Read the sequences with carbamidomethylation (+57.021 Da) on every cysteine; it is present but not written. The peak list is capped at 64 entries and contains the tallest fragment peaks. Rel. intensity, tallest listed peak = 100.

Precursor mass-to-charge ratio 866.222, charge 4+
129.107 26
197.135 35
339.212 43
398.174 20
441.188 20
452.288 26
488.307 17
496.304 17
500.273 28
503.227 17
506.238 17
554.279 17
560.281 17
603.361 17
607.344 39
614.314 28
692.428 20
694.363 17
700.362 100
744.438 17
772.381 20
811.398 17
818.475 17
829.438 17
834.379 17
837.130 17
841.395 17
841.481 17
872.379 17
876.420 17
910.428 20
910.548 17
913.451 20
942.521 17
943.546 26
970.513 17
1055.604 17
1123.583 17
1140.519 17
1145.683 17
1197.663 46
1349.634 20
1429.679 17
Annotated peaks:
y4 488.31
y7 829.44
y8 942.52
y9 1055.60
y11 1197.66
b6 744.44
b11 1349.63
b5-NH3 614.31
b12-NH3 1429.68
internal PVAAL 452.29
Match: QFLELLNCLMSPVKPQGIPVAALLEPDEVLK
Estimated confidence: 60%
Lower-ranked matches: none of these, 40%
Measured neutral mass: 3460.859 Da

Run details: The sample material stems from Homo sapiens. The sample: material: induced pluripotent stem cells; strain: 32R1-P32. Proteins were subjected to digestion with trypsin. Run on TripleTOF 5600.